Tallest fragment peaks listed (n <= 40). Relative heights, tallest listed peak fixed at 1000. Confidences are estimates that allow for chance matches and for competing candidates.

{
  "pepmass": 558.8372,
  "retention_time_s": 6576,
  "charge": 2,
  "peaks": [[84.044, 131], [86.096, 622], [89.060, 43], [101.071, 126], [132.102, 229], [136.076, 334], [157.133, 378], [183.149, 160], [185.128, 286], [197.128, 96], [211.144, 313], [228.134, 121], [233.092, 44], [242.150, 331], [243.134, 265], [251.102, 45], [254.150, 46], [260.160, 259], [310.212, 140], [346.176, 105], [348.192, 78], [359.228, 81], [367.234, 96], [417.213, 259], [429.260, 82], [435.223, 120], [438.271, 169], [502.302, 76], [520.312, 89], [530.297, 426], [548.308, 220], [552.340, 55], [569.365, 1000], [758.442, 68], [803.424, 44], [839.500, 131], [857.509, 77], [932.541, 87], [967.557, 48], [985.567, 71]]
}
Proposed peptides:
1) ALYSIPLVQL	secure
Precursor error: +0.7 ppm
Bond coverage: 7 of 9
Source protein: E3 ubiquitin-protein ligase listerin (LTN1, O94822)
Protein positions: 1263-1272
Measured neutral mass: 1115.660 Da
Order taken from the database: A1-L2, P6-L7
Assigned peaks: {"84.04": "imm. Q-NH3", "86.10": "imm. L/I", "101.07": "imm. Q", "132.10": "y1", "136.08": "imm. Y", "157.13": "a2", "183.15": "int. IP-CO", "185.13": "b2", "211.14": "int. IP", "228.13": "int. VQ", "233.09": "int. YS-H2O", "242.15": "y2-H2O", "243.13": "y2-NH3", "251.10": "int. YS", "260.16": "y2", "310.21": "int. PLV", "348.19": "b3", "359.23": "y3", "417.21": "b4-H2O", "435.22": "b4", "438.27": "int. PLVQ", "520.31": "a5", "530.30": "b5-H2O", "548.31": "b5", "552.34": "y5-NH3", "569.37": "y5", "758.44": "b7", "839.50": "b8-H2O", "857.51": "b8", "932.54": "y8", "967.56": "b9-H2O", "985.57": "b9"}

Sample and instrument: The sample was prepared from Homo sapiens. The sample: run type: fraction series; strain: SK-N-MC expressing HLA-A*02:01; material: cells; health: Ewing sarcoma; treatment: interferon gamma; dose: 100 IU/mL; time: 24 h; extract: HLA class I peptides (bb7.2 immunoprecipitation); fraction: 9. No enzymatic digestion preceded the measurement of these peptides. Instrument and fragmentation method: Orbitrap Fusion, HCD.